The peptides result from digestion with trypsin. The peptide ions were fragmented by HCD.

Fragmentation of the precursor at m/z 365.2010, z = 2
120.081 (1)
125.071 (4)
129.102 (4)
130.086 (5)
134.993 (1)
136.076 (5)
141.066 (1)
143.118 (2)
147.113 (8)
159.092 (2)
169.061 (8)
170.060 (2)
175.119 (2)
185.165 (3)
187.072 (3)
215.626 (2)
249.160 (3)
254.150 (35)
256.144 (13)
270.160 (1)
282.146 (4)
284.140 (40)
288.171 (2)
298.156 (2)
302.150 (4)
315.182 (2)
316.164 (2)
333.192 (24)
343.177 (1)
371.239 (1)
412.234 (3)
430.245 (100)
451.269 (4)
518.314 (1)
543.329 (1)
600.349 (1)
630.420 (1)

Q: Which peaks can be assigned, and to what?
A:
mz,ion
147.113,y1 +K
333.192,y2 +W
430.245,y3 +P
543.329,y4 +I
600.349,y5 +G
187.072,b2 +EG
129.102,y1-H2O
130.086,y1-NH3
315.182,y2-H2O
316.164,y2-NH3
412.234,y3-H2O
169.061,b2-H2O
282.146,b3-H2O
256.144,internal-PW-CO
284.140,internal-PW
159.092,imm. W

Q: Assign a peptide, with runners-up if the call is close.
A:
1. EGIPWK 99%

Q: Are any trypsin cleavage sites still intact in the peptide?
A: No missed sites.

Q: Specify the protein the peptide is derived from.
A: Unconventional myosin-Id (MYO1D, O94832), residues 426 to 431.

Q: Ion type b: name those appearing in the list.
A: b2.